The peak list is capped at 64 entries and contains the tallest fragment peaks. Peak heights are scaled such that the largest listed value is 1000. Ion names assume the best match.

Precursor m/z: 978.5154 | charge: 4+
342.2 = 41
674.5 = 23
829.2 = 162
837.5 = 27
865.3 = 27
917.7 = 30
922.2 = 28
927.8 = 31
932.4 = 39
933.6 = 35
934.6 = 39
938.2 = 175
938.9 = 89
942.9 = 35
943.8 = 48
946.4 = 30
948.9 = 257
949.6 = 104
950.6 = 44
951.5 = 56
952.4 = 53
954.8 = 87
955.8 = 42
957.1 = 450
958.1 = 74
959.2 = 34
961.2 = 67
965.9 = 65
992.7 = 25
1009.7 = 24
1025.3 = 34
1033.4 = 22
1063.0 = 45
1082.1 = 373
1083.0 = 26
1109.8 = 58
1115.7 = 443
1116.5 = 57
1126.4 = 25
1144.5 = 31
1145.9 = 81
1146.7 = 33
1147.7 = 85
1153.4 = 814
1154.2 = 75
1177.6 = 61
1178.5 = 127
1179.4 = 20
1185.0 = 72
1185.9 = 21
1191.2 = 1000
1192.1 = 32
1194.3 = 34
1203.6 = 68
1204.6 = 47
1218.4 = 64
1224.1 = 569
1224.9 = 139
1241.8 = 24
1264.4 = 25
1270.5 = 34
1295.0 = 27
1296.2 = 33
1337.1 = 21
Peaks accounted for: 674.5 (y6); 837.5 (y7); 948.9 (y26+++); 1115.7 (y31+++); 1153.4 (y32+++); 1224.1 (y34+++); 342.2 (b3); 954.8 (b9 or y17-H2O++)
Best candidate: NQVILTGNNIAQGTFNATKQVSVGKDVYLYGTINNR
Confidence in the match: high, 90%
Modified residues: none | Calculated mass: 3910.0337 Da | Share of listed intensity explained: 33% | Bond coverage: 7 of 35 | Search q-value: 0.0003 | Order not fixed by the main ion series: N1-Q2, T6-I10, A11-L29, G31-R36

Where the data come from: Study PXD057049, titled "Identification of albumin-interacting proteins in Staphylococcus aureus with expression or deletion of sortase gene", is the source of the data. Derived from Staphylococcus aureus. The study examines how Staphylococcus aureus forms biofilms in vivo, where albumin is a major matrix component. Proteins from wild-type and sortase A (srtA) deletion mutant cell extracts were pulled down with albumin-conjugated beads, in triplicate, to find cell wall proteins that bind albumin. Experimental condition: genotype: wild type; treatment: albumin bait; extract: albumin pull-down. Digestion enzyme: trypsin. MS instrument: LTQ Orbitrap Elite | fragmentation: CID. Fragments were measured at unit resolution, so match them within 0.5 m/z.